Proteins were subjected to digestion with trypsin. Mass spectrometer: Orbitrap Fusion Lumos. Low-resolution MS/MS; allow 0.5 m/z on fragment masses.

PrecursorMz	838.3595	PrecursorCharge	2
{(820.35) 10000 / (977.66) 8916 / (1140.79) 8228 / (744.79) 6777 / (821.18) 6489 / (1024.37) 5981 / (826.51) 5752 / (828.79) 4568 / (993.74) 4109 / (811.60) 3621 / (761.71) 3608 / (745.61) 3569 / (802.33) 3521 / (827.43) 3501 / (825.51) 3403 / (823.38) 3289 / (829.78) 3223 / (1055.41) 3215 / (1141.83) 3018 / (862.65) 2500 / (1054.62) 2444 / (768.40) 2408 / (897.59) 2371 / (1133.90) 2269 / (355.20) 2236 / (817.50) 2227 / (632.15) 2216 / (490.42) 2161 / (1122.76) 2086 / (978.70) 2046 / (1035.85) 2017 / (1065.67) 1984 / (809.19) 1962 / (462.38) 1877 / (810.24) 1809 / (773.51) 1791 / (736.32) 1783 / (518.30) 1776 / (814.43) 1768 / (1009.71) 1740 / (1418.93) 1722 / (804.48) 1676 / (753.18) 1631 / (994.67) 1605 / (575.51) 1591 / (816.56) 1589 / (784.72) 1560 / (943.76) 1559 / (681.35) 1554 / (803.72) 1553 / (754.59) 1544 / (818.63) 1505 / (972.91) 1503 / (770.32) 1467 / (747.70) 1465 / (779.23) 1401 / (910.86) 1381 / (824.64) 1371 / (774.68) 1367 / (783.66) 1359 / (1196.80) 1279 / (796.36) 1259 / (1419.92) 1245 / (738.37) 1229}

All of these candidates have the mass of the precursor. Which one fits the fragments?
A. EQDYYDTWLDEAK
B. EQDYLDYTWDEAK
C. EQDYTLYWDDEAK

Answer: A
Looking at matched b and y ions, we get 9 for A, 4 for B and 4 for C.

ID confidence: 99%
Ion assignments:
ion	m/z
y4	462.38
y5 +L	575.51
y6 +W	761.71
y7 +T	862.65
y8 +D	977.66
y9 +Y	1140.79
y11 +DY	1418.93
b6	814.43
y9-18	1122.76
b3-18	355.20
b4-18	518.30
b5-18	681.35
b6-18	796.36
b7-18	897.59
b9-18	1196.80
y8 13C	978.70
y9 13C	1141.83
y11 13C	1419.92